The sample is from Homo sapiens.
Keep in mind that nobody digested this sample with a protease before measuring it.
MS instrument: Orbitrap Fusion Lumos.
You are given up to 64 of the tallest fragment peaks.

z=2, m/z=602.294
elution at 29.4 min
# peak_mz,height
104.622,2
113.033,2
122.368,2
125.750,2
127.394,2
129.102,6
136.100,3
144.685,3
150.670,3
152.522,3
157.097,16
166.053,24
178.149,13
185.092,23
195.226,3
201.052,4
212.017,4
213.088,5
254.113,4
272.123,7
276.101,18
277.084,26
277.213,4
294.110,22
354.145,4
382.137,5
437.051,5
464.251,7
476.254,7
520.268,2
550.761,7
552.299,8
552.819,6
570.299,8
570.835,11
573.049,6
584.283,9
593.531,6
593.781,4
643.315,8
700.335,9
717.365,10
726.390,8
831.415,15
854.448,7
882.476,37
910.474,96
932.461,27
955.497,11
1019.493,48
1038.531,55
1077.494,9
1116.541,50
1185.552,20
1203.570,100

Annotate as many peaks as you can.
157.097 = a(2); 166.053 = y(1); 185.092 = b(2); 254.113 = b(3)-H2O; 272.123 = b(3); 276.101 = y(2)-H2O; 277.084 = y(2)-NH3; 294.110 = y(2); 593.781 = prec-NH3^2; 643.315 = b(6); 700.335 = b(7); 717.365 = y(6); 831.415 = y(7); 882.476 = a(9); 910.474 = b(9); 932.461 = y(8); 955.497 = y(9)-CH4SO; 1019.493 = y(9); 1038.531 = b(10); 1116.541 = y(10); 1203.570 = prec

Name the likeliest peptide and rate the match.
1. SPSTNRGPIQM[Oxidation] (firm, 99%)

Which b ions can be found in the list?
b2, b3, b6, b7, b9 and b10.